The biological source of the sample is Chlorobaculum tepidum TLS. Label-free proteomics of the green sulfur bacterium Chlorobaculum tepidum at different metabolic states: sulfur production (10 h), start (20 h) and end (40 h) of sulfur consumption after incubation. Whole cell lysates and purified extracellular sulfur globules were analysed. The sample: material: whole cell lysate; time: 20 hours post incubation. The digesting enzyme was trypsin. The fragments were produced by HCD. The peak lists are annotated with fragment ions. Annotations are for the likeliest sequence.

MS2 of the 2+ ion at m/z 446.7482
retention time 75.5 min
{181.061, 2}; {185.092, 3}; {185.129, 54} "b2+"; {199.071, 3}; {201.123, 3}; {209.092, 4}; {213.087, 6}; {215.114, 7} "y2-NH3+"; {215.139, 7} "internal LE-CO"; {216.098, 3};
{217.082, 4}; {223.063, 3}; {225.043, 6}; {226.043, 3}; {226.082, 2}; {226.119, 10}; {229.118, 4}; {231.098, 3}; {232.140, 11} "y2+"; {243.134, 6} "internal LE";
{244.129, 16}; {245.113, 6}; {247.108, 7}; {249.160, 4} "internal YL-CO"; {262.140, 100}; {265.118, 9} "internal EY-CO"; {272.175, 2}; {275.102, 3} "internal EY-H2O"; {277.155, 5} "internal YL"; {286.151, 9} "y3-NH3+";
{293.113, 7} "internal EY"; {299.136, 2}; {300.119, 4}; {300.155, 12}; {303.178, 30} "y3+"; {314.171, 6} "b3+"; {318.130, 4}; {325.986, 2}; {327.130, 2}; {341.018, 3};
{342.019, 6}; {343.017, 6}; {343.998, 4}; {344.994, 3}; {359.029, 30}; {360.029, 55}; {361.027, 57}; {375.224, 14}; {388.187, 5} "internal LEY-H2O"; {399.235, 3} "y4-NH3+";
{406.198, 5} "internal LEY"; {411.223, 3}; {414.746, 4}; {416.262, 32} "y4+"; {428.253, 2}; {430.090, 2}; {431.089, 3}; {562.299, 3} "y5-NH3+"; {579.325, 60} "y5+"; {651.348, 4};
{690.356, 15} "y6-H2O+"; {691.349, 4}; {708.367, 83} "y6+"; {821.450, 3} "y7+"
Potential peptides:
- ALEYLAGR: 0.99
Mods: none; Molecular formula: C40H65N11O12; Share of listed intensity explained: 47%; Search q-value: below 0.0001; From protein: Sodium:alanine symporter family protein (CT0822, Q8KE68); Position in protein: 371-378